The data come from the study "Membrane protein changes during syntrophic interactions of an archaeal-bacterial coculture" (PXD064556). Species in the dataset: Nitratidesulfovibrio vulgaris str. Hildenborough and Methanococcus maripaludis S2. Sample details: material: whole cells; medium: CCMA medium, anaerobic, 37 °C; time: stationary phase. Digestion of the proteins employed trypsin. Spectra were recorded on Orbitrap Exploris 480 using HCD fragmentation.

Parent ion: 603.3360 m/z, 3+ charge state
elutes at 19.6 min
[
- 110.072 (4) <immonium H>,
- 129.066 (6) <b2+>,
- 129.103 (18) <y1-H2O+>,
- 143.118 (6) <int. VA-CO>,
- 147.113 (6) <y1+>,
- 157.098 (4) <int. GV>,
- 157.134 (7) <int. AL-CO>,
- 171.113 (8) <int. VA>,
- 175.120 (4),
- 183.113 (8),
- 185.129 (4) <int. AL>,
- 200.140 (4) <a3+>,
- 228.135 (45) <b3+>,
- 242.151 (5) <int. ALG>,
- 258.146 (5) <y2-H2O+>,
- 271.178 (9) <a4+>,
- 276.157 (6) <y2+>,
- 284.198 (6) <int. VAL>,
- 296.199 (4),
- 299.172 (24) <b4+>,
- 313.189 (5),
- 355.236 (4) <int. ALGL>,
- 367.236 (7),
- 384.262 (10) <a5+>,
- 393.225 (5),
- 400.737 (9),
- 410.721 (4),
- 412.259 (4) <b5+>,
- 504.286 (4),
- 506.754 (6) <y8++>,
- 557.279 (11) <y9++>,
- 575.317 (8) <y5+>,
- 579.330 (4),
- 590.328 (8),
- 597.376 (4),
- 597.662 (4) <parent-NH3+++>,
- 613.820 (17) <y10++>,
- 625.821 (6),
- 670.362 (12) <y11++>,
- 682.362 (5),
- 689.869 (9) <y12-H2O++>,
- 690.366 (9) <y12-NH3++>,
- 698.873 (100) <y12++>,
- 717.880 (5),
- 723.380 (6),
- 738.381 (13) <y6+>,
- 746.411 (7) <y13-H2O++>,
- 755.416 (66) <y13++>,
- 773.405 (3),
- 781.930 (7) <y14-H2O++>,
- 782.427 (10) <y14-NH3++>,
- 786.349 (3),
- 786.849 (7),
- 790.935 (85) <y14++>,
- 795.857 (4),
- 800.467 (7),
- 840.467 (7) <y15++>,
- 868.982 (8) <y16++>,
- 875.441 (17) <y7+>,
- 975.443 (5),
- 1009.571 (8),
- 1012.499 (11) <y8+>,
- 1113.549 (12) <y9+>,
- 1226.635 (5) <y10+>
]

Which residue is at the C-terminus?
It is lysine (K).

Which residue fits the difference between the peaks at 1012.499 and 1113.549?
The peaks are 101.050 apart, matching threonine (T) with residue mass 101.048.

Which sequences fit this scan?
AGVALGLLTHHYGNKEK
Confidence in the match: very strong
Probably mixed in: VIRVEPVTDPITGEKR (3+, m/z 603.68): y1+ at 175.12, y5+ at 590.33, b5+ at 597.38, y7+ at 800.47, b9+ at 1009.57